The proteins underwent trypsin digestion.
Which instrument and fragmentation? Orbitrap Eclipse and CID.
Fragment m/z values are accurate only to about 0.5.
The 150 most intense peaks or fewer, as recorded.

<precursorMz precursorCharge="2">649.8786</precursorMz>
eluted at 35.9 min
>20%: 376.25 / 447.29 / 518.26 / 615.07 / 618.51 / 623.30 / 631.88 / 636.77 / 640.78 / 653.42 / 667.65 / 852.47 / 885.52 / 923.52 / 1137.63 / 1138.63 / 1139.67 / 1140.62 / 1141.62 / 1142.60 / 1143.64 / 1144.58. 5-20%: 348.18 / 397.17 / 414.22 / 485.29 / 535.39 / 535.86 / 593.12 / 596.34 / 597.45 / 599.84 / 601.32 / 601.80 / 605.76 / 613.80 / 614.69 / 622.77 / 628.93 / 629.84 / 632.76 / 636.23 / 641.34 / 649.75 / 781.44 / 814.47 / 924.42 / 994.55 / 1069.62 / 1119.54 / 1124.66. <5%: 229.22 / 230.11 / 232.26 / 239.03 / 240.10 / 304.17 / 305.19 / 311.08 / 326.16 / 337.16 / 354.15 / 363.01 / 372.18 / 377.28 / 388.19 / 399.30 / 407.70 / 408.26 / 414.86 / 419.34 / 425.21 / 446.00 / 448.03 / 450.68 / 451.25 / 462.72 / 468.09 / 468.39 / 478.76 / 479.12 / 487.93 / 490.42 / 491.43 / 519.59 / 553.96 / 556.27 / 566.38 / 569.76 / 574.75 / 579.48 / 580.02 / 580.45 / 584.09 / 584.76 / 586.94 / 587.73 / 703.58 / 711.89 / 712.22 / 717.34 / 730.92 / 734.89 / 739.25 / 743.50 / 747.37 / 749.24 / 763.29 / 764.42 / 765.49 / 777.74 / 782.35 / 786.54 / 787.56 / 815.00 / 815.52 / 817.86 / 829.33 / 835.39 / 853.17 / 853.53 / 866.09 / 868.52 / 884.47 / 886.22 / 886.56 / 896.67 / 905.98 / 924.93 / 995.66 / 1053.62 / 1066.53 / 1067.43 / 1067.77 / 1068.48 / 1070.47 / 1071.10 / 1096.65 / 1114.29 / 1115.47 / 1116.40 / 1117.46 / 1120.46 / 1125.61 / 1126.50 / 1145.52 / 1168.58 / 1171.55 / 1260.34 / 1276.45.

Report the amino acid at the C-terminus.
Arginine, R.

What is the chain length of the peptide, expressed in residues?
It contains 11 residues.

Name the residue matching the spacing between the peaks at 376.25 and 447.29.
A difference of 71.04 is observed; it matches alanine (A), residue mass 71.04.

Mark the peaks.
y4 at 414.22, y5 at 485.29, y6 at 556.27, y7 at 653.42, y8 at 781.44, y9 at 852.47, y10 at 923.52, b1 at 376.25, b2 at 447.29, b3 at 518.26, b6 at 814.47, b7 at 885.52, b9 at 1053.62, b10 at 1124.66, y4-NH3 at 397.17, y8-NH3 at 764.42, a1 at 348.18, parent-H2O^2 at 640.78, b1 iso1 at 377.28, y8-NH3 iso1 at 765.49, y8 iso1 at 782.35, y10 iso1 at 924.42, b10 iso1 at 1125.61

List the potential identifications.
* [+304.2071]-AAAQPAAPAAR: 99%

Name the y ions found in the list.
y4, y5, y6, y7, y8, y9 and y10.

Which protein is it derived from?
Acyl-CoA carboxylase subunit epsilon (KY5_5713, A0A291QGA8), residues 29 to 39.

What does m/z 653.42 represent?
The ion observed at m/z 653.42 is y7. It represents the last 7 residues (PAAPAAR), charge 1+.

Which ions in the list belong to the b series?
b1, b2, b3, b6, b7, b9 and b10.